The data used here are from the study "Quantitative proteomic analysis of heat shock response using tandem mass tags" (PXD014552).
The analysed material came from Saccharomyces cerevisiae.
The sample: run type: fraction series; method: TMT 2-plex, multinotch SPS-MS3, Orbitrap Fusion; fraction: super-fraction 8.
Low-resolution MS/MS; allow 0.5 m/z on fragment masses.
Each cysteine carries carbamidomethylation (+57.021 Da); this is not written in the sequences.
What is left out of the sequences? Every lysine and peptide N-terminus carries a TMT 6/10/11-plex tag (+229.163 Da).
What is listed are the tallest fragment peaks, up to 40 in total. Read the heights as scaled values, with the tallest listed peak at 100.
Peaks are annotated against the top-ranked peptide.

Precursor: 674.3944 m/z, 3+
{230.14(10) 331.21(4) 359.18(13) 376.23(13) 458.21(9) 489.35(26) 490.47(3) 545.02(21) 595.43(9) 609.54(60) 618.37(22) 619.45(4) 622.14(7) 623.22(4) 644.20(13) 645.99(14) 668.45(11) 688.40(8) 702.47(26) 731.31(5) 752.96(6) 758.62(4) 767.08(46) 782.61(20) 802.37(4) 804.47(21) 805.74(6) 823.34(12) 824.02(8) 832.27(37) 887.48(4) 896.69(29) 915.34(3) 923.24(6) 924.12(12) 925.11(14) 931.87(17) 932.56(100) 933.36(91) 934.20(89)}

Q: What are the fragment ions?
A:
y1 +K	376.23
y2 +L	489.35
y3 +E	618.37
y4 +W	804.47
y6 2+ +KE	645.99
y8 2+ +CI	782.61
y9 2+ +V	832.27
b1 +E	359.18
b2 +V	458.21
b4 +CI	731.31
b5 2+ +K	545.02
b6 2+ +E	609.54
b8 2+ +WE	767.08
a1	331.21
b7 2+ or y7 2+	702.47
precursor-H2O 3+	668.45
y2 isotope	490.47
y3 isotope	619.45

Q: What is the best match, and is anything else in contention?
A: EVCIKEWELK, very high, 99%

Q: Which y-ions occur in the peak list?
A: y1, y2, y3, y4, y6, y8 and y9.

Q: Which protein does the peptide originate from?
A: Translocation protein SEC66 (SEC66, P33754), residues 188 to 197.